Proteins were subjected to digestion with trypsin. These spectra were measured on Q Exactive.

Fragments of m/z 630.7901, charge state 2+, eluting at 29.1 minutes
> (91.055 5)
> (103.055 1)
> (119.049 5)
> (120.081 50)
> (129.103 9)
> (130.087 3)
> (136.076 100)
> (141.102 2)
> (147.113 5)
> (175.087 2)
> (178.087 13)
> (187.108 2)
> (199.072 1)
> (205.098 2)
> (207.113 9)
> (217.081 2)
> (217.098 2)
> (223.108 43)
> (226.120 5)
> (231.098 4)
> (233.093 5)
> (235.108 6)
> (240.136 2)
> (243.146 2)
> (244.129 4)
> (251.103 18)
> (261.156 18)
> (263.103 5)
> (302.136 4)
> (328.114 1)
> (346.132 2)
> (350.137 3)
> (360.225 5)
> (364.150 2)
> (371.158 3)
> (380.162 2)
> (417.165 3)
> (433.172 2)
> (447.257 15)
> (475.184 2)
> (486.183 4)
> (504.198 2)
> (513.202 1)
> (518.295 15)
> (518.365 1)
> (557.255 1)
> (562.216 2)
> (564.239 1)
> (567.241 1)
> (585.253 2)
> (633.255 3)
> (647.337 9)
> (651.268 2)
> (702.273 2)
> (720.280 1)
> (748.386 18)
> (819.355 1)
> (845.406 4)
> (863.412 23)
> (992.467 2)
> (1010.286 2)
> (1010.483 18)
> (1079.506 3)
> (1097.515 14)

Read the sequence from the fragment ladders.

Converting the precursor at m/z 630.7901 (2+) to neutral mass gives 1259.566 Da.

The y-ion series, read from the C-terminus, with a start of 19.018 (water plus a proton):
y1 147.113: +128.095 = K
y2 261.156: +114.043 = N
y3 360.225: +99.069 = V
y4 447.257: +87.032 = S
y5 518.295: +71.038 = A
y6 647.337: +129.042 = E
y7 748.386: +101.049 = T
y8 863.412: +115.026 = D
y9 1010.483: +147.071 = F
y10 1097.515: +87.032 = S
Interval from the last y ion to the full peptide (MH+): 163.06 = Y

b series, read from the N-terminus, starting from a proton (1.007):
b2 251.103: +250.096 = maybe S + Y; order not shown
b4 513.202: +262.099 = maybe D + F, or M + M; order not shown

The spectrum is assigned to YSFDTEASVNK, calculated mass 1259.567 Da.

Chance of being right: 99%
Assigned peaks: Imm-F at 120.081, y1-H2O at 129.103, y1-NH3 at 130.087, Imm-Y at 136.076, y1 at 147.113, internal SV at 187.108, internal DT-H2O at 199.072, internal SF-CO at 207.113, internal DT at 217.081, internal SF-H2O at 217.098, a2 at 223.108, internal TE at 231.098, b2-H2O at 233.093, internal SF at 235.108, y2-H2O at 243.146, y2-NH3 at 244.129, b2 at 251.103, y2 at 261.156, internal FD at 263.103, internal TEA at 302.136, internal SFD at 350.137, y3 at 360.225, internal FDT at 364.150, b3-H2O at 380.162, internal DTEA at 417.165, y4 at 447.257, b4 at 513.202, y5 at 518.295, y6 at 647.337, y7 at 748.386, y8-H2O at 845.406, y8 at 863.412, y9-H2O at 992.467, y9 at 1010.483, y10-H2O at 1079.506, y10 at 1097.515